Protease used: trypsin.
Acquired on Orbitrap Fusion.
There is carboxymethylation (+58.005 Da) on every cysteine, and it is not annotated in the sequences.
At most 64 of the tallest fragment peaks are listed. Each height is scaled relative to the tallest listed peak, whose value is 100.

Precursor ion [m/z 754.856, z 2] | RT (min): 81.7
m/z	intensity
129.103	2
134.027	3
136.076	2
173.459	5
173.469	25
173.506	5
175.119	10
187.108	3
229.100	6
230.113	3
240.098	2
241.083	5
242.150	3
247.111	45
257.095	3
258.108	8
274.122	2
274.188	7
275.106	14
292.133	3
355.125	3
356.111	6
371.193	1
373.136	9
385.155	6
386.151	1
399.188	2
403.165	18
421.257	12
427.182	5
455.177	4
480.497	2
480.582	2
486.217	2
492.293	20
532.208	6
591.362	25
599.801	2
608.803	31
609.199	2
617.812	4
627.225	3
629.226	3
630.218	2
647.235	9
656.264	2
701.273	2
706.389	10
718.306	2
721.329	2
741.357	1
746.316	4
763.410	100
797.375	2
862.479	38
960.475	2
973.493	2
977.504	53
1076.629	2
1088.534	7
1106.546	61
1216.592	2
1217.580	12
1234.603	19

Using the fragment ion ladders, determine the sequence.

The 2+ precursor ion, m/z 754.856, has neutral mass 1507.697 Da.

Reading from the C-terminal end, the y series starts at water plus a proton (19.018):
y1 175.119: +156.101 = R
y2 274.188: +99.069 = V
y3 421.257: +147.069 = F
y4 492.293: +71.036 = A
y5 591.362: +99.069 = V
y6 706.389: +115.027 = D
y7 763.410: +57.021 = G
y8 862.479: +99.069 = V
y9 977.504: +115.025 = D
y10 1106.546: +129.042 = E
y11 1234.603: +128.057 = Q
Final y -> MH+: 274.10 = tentatively C(+58.01) + L/I, or H + H, order unknown

b-ion ladder, read starting at the N-terminus, from a single proton (1.007):
b2 275.106: +274.099 = tentatively C(+58.01) + L/I, or H + H, order unknown
b3 403.165: +128.059 = Q
b4 532.208: +129.043 = E
b5 647.235: +115.027 = D

Sequence with mass gaps: {274.099}QEDVGDVAFVR.

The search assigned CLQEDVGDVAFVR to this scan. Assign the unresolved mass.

274.099: C(+58.01)L, 274.099 by calculation
The peptide's calculated mass is 1507.698 Da.

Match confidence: 0.99
Fragment assignments: a1 = 134.027 | y1 = 175.119 | int(QE-CO) = 230.113 | int(QE-H2O) = 240.098 | int(LQ) = 242.150 | a2 = 247.111 | b2-H2O = 257.095 | int(QE) = 258.108 | y2 = 274.188 | b2 = 275.106 | int(QED-H2O) = 355.125 | int(LQE) = 371.193 | int(QED) = 373.136 | b3-H2O = 385.155 | b3 = 403.165 | y3 = 421.257 | int(LQED) = 486.217 | y4 = 492.293 | b4 = 532.208 | y5 = 591.362 | y11-H2O^2 = 608.803 | y11^2 = 617.812 | b5-H2O = 629.226 | b5 = 647.235 | y6 = 706.389 | y7 = 763.410 | y8 = 862.479 | y9-NH3 = 960.475 | y9 = 977.504 | y10-H2O = 1088.534 | y10 = 1106.546 | y11-H2O = 1216.592 | y11-NH3 = 1217.580 | y11 = 1234.603